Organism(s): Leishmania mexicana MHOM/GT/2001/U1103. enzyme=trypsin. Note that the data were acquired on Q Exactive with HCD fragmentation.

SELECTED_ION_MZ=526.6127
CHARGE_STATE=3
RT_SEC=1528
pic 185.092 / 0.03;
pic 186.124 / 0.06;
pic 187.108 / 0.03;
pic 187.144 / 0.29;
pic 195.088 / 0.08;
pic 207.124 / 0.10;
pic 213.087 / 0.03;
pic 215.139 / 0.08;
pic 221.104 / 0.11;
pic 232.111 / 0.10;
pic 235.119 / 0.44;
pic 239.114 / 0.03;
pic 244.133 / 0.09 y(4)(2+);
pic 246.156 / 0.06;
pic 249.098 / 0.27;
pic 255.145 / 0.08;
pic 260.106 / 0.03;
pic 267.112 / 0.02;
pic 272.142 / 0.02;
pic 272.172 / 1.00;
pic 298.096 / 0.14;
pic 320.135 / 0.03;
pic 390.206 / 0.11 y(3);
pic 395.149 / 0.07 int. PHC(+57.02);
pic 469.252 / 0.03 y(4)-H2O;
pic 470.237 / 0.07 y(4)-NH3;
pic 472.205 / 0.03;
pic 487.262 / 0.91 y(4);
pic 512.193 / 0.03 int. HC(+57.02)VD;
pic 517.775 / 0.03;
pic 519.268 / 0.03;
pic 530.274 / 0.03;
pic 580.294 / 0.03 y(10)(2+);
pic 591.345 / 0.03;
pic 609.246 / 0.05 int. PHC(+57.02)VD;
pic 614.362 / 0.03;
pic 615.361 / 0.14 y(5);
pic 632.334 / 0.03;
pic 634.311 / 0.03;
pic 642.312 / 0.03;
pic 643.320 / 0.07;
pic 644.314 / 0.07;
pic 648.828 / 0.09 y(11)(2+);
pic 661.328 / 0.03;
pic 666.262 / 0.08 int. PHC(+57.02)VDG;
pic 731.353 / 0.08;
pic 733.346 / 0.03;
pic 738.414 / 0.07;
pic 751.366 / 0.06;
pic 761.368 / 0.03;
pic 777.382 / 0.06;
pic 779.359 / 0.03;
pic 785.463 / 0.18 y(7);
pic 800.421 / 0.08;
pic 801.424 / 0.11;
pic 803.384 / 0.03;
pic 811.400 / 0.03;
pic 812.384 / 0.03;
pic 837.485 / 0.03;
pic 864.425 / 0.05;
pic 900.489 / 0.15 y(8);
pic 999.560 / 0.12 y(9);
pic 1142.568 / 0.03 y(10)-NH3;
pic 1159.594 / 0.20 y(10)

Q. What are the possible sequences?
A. AIPHC(+57.02)VDGLKPSQR (confidence 0.99)